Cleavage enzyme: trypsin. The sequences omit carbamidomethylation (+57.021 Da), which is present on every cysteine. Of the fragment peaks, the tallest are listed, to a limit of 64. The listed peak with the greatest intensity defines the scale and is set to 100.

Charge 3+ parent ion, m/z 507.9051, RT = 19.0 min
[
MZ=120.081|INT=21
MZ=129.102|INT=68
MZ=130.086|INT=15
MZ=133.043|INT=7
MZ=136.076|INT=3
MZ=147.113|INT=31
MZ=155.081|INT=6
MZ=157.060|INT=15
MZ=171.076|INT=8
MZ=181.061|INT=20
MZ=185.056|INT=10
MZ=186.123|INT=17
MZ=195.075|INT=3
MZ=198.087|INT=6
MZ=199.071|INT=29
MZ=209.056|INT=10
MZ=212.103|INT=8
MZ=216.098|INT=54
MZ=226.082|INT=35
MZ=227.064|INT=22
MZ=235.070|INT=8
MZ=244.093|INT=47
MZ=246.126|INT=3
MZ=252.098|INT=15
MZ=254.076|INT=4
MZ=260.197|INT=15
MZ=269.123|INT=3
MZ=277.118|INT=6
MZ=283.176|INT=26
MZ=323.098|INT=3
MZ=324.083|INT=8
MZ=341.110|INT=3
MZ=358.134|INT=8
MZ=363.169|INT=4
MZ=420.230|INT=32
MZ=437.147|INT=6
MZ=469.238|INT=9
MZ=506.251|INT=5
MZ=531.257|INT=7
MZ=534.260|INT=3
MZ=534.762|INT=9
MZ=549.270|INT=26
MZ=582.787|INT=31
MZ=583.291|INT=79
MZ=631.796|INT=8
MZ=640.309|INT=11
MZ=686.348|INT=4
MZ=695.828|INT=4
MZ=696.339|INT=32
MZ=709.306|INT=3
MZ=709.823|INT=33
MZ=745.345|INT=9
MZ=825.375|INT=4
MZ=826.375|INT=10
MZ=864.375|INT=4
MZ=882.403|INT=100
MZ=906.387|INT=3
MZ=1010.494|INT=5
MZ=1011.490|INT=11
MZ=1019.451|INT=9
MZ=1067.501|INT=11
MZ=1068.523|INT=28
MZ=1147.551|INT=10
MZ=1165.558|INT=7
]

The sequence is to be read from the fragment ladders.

A neutral mass of 1520.693 Da follows from the precursor at m/z 507.9051 with charge 3+.

Stepping through the y ions from the C-terminus, beginning from water plus a proton (19.018):
y1 147.113: +128.095 = K
y2 260.197: +113.084 = L/I
y3 420.230: +160.033 = C(+57.02)
y4 549.270: +129.040 = E
y5 696.339: +147.069 = F
y6 825.375: +129.036 = E
y7 882.403: +57.028 = G
y8 1010.494: +128.091 = K
y9 1067.501: +57.007 = G
Interval from the last y ion to the full peptide (MH+): 454.20 = residues not identified by this step

b ladder (N-terminus first), start = proton (1.007):
b2 244.093: +243.086 = a gap that could be D + Q, or E + N, or G + W
b3 358.134: +114.041 = N
b(n) 640.309: +282.175 = residues not identified by this step
b(n) 826.375: +186.066 = a gap that could be W, or A + D, or E + G

Given the precursor mass, the b ion at 358.134 and the y ion at 1067.501 break bonds that are 97.07 apart: P

These singly charged ions give only part of the sequence: [243.086]NPGKGEFECLK. L stands for leucine or isoleucine, which have the same mass.

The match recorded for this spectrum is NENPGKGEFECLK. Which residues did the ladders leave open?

243.086 Da is NE, whose residues add up to 243.086.
Whole peptide: calculated 1520.693 Da, measured 1520.693.

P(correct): 99%
Ions assigned: F immonium = 120.081, y1-H2O+ = 129.102, y1-NH3+ = 130.086, C(cam) immonium = 133.043, y1+ = 147.113, internal PG = 155.081, internal GK = 186.123, internal NP = 212.103, a2+ = 216.098, b2-H2O+ = 226.082, b2-NH3+ = 227.064, b2+ = 244.093, y2+ = 260.197, internal NPG = 269.123, internal EF = 277.118, internal PGK = 283.176, b3-NH3+ = 341.110, b3+ = 358.134, y3+ = 420.230, internal FEC = 437.147, internal PGKGE = 469.238, y4-H2O+ = 531.257, y9++ = 534.260, y4+ = 549.270, y10++ = 582.787, b6+ = 640.309, y12-NH3++ = 695.828, y5+ = 696.339, y6+ = 825.375, b8+ = 826.375, y7-H2O+ = 864.375, y7+ = 882.403, y8+ = 1010.494, y9+ = 1067.501, y10-NH3+ = 1147.551